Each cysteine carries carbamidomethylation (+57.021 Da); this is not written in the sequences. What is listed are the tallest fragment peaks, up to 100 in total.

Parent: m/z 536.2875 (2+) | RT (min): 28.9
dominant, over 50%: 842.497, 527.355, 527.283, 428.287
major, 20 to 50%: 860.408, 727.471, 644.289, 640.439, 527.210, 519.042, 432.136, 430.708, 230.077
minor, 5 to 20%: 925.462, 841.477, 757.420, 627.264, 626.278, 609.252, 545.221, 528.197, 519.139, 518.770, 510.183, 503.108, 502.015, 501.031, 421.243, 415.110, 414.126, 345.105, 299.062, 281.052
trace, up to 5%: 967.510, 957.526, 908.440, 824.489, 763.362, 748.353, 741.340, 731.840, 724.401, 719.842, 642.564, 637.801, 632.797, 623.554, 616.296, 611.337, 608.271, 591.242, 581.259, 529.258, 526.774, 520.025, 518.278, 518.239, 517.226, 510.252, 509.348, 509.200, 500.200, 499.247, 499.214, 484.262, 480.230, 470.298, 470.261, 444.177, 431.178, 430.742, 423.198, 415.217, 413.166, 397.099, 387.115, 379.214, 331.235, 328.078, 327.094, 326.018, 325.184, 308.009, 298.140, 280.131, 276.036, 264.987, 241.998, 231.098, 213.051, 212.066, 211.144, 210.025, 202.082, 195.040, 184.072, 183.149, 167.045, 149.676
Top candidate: NDDSIVPALK
ID confidence: 99%
Formula: C46H78N12O17
Monoisotopic mass: 1070.5608 Da
Precursor mass error: -0.3 ppm
Bonds covered: 8 of 9
Precursor neutral mass: 1070.560 Da
Peak assignments: a2 202.082 | b2-H2O 212.066 | b2-NH3 213.051 | b2 230.077 | b3-H2O 327.094 | b3-NH3 328.078 | y3 331.235 | b3 345.105 | b4-H2O 414.126 | b4-NH3 415.110 | int(DSIV) 415.217 | y4 428.287 | int(DDSI) 431.178 | b4 432.136 | y9-H2O++ 470.261 | a5 517.226 | b5-H2O 527.210 | parent-H2O++ 527.283 | y5 527.355 | b5-NH3 528.197 | b5 545.221 | a6 616.296 | b6-H2O 626.278 | b6-NH3 627.264 | y6 640.439 | b6 644.289 | y7 727.471 | b7 741.340 | y8-H2O 824.489 | y8 842.497 | b9-NH3 908.440 | b9 925.462 | y9 957.526

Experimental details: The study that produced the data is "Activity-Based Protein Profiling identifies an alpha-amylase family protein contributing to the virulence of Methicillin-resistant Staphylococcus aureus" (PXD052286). Sample: Staphylococcus aureus. Experimental condition: strain: USA300 JE2; material: cells; medium: tryptic soy agar with 100 mM MgCl2; time: 24 h growth; extract: streptavidin enrichment of probe-labelled proteins. Proteolysis: trypsin. Instrument used: LTQ Orbitrap. Fragmentation used: CID.